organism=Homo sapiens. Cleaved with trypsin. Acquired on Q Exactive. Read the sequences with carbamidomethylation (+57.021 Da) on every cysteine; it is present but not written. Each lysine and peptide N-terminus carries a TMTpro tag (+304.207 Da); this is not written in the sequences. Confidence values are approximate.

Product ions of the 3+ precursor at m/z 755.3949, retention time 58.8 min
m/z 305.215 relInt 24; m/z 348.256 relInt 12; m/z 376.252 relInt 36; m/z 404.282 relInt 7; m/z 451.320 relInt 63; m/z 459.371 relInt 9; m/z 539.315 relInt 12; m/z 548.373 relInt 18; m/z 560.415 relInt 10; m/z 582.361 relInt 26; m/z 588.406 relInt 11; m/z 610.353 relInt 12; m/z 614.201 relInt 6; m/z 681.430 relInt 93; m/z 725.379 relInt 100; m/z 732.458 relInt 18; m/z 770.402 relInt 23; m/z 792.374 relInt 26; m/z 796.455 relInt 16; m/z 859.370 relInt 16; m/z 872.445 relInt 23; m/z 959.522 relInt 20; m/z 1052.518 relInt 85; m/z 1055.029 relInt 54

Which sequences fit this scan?
AYADFYRNYDVMK
Estimated confidence: 0.99
Lower-ranked matches: nothing close

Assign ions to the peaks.
451.320 [y1+] | 582.361 [y2+] | 681.430 [y3+] | 796.455 [y4+] | 959.522 [y5+] | 770.402 [y9++] | 376.252 [b1+] | 539.315 [b2+] | 610.353 [b3+] | 725.379 [b4+] | 872.445 [b5+] | 792.374 [b10++] | 348.256 [a1+] | 305.215 [whole tag]

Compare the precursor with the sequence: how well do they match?
The computed m/z is 755.3937; the error is therefore +1.6 ppm.

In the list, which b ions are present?
b1, b2, b3, b4, b5 and b10.

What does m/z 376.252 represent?
m/z 376.252 is labelled b1+, which refers to the first residue (A), charge 1+.

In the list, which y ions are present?
y1, y2, y3, y4, y5 and y9.